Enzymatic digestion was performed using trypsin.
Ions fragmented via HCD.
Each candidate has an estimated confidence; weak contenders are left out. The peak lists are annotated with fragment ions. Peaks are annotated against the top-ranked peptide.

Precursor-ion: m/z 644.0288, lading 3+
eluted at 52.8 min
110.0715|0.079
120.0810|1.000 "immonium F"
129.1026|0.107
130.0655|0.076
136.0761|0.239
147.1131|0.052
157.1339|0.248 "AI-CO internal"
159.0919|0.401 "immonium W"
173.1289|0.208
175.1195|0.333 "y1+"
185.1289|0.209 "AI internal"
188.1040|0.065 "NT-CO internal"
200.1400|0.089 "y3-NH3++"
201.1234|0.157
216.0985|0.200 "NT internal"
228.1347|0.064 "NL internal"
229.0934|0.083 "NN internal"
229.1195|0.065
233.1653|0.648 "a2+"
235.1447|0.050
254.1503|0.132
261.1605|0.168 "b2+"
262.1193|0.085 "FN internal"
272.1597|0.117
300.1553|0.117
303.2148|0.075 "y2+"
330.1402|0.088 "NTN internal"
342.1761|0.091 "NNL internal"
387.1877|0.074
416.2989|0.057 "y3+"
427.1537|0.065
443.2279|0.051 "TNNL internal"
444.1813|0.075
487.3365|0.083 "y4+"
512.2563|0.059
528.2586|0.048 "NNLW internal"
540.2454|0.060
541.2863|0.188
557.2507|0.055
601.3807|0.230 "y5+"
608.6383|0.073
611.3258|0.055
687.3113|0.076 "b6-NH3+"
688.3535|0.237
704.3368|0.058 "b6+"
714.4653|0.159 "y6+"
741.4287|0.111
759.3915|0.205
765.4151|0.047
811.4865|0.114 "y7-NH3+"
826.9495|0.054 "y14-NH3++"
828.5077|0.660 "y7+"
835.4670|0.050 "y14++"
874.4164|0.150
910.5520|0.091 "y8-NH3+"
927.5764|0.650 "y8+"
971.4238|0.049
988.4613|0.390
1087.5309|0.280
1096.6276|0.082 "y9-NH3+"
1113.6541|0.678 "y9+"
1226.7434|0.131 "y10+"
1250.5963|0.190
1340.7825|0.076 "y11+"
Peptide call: IFNTNNLWVNLNAIKR, high
PTMs: none
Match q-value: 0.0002
Precursor neutral mass: 1929.065 Da